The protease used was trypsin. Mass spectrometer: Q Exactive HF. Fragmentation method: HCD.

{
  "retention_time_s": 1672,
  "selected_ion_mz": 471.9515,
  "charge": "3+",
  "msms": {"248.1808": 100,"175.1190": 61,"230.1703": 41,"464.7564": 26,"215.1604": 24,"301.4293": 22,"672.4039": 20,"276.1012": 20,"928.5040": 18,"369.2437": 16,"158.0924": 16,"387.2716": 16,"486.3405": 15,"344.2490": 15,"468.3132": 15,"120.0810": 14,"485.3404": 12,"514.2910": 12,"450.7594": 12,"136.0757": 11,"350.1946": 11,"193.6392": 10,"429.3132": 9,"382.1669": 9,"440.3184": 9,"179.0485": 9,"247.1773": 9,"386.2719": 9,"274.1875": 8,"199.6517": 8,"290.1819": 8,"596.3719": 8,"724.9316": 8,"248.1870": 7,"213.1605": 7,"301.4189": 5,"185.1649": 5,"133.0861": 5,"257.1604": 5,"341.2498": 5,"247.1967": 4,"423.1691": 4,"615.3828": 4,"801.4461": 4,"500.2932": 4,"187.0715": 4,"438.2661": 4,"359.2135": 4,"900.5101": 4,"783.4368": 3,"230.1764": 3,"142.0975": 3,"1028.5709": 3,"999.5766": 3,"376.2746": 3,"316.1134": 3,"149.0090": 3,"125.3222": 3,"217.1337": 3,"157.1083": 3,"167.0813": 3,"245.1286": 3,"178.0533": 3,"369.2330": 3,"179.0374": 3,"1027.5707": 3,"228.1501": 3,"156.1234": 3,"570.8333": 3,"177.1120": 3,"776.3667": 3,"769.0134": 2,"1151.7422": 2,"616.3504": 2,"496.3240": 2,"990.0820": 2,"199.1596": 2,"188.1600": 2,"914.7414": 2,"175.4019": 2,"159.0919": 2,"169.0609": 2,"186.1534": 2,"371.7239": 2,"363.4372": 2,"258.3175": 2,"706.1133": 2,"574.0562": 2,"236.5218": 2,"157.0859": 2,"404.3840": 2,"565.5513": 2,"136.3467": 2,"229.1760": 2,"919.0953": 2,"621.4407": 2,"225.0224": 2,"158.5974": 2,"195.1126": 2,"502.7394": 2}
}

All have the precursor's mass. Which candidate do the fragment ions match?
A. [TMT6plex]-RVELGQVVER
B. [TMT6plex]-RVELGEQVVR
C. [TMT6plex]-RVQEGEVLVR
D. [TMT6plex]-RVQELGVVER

Answer: C
Match counts for b and y ions: 5 for A, 7 for B, 17 for C and 8 for D.

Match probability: 0.99
Labelled peaks: y1 at 175.12, cleaved tag at 230.17, b6++ at 464.76, y6 at 672.40, b6 at 928.50, y1-NH3 at 158.09, y3 at 387.27, y4 at 486.34, b2-NH3 at 468.31, b2 at 485.34, b7++ at 514.29, b1++ at 193.64, b1 at 386.27, y2 at 274.19, b3-NH3 at 596.37, y2-NH3 at 257.16, y5 at 615.38, y7 at 801.45, a6 at 900.51, y7-H2O at 783.44, y9 at 1028.57, a7 at 999.58, internal EGE at 316.11, y1-H2O at 157.11, b7 at 1027.57, b8++ at 570.83, b4++ at 371.72